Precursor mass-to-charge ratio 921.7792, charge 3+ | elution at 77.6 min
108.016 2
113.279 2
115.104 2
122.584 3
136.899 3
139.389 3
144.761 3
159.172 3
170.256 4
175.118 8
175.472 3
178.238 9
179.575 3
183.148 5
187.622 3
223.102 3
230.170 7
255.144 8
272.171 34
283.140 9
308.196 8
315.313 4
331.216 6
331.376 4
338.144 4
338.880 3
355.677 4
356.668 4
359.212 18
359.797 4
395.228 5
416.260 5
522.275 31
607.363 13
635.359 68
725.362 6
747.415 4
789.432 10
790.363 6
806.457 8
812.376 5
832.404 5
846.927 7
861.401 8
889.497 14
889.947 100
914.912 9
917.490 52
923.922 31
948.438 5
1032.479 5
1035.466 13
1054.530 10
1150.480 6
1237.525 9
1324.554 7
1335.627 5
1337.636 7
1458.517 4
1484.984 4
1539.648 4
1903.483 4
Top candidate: (+229.16)-EYIPGQPPLSQSSDSSATNSSEPR
Match probability: 99%
Chemical formula: C113[13C]4H184N31[15N]O45; Theoretical neutral mass: 2762.3198 Da; Precursor error: -1.5 ppm; Taxon: Felis catus; Order taken from the database: P4-G5, P7-L9, S10-Q11, S13-D14, T18-E22
Annotated peaks: 635.359 b3 | 917.490 b6 | 272.171 y2 | 522.275 b2 | 923.922 y18^2 | 359.212 b1 | 889.497 a6 | 1035.466 y10 | 607.363 a3 | 789.432 b5 | 283.140 PGQ internal | 1237.525 y12 | 914.912 y18-18^2 | 175.118 y1 | 308.196 PPL internal | 255.144 y2-17 | 861.401 y8 | 230.170 tag ion | 1324.554 y13 | 790.363 y7 | 331.216 a1 | 395.228 PPLS internal | 948.438 y9 | 1539.648 y15

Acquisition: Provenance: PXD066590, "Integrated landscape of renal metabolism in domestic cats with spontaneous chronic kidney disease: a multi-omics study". Sample origin: Felis catus. Conditions of this sample: material: kidney cortex. The peptides come from proteins digested with trypsin. The mass spectrometer used for acquisition was Orbitrap Fusion Lumos.